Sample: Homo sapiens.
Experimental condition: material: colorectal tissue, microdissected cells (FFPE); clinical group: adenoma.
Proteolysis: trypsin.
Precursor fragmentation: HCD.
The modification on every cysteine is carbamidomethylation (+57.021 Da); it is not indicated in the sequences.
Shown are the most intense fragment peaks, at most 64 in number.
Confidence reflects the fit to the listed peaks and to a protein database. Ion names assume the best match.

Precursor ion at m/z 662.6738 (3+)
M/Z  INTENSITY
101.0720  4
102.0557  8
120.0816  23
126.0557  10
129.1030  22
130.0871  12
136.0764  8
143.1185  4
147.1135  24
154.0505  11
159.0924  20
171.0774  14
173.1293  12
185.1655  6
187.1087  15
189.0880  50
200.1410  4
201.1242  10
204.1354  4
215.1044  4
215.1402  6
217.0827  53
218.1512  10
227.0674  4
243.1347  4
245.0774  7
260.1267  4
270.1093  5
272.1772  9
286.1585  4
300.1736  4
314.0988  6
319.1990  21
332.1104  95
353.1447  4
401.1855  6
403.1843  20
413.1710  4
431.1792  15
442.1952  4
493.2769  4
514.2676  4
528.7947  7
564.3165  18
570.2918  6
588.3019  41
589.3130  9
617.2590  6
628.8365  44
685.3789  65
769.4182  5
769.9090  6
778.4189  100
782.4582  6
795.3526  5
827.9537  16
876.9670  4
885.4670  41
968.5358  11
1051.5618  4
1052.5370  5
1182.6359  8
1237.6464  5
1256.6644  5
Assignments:
imm Q	101.0720
imm E	102.0557
y1-H2O	129.1030
y1-NH3	130.0871
y1	147.1135
imm W	159.0924
DV-CO internal	187.1087
a2	189.0880
y2-H2O	200.1410
y2-NH3	201.1242
DV internal	215.1044
LE-CO internal	215.1402
b2	217.0827
y2	218.1512
ED-H2O internal	227.0674
LE internal	243.1347
ED internal	245.0774
PGD internal	270.1093
WL-CO internal	272.1772
VW internal	286.1585
WL internal	300.1736
b3-H2O	314.0988
y3	319.1990
b3	332.1104
DVW internal	401.1855
a4	403.1843
b4-H2O	413.1710
b4	431.1792
PGDTA internal	442.1952
y9^2	493.2769
DVWL internal	514.2676
y10^2	528.7947
y11^2	564.3165
y6-H2O	570.2918
y6	588.3019
b5	617.2590
y12^2	628.8365
y13^2	685.3789
y14-H2O^2	769.4182
y14-NH3^2	769.9090
y14^2	778.4189
y15^2	827.9537
y16^2	885.4670
y12	1256.6644
Sequence: SEDVWLEAARLQPGDTAK (confidence 0.99)
PTMs: none
Formula: C86H136N24O30
Calculated monoisotopic mass: 1984.9854 Da
Precursor mass error: +7.1 ppm
Matched intensity: 84%
Species: Homo sapiens